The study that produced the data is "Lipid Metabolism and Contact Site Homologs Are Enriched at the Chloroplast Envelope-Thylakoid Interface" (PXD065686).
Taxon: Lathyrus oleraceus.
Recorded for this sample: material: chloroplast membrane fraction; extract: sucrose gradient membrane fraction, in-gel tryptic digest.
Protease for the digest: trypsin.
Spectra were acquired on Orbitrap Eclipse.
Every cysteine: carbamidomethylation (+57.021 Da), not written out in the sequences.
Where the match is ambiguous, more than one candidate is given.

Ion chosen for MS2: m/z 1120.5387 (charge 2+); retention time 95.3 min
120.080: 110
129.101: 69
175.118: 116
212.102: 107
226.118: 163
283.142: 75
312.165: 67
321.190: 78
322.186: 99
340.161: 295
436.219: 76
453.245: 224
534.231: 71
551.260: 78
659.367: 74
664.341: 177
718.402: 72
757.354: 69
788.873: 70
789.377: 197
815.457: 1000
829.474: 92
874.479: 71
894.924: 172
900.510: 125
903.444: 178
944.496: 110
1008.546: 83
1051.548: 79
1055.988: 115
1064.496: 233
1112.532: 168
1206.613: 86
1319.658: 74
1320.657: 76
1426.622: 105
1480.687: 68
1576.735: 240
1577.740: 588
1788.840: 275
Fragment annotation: 175.12 y1, 322.19 y2, 718.40 y5, 815.46 y6, 944.50 y7, 1319.66 y10, 1576.74 y12, 788.87 y12^2, 453.25 b4, 664.34 b6, 321.19 b3-18, 436.22 b4-17, 340.16 int(PQN), 551.26 int(PQNPN), 120.08 F immonium, 1320.66 y10 M+1
Matches:
- IPQNPNPCNNFEPPWLFR (0.90)
Modifications: only the fixed ones; Molecular formula: C103H146N28O27S; Precursor error: -0.2 ppm; Intensity explained: 47%; Bond coverage: 8 of 17; Source protein: Thioredoxin domain-containing protein (KIW84_063695, A0A9D4W8A5); Species: Pisum sativum; Order taken from the database: I1-N4, P5-N6, P7-C8, N9-F11, P14-L16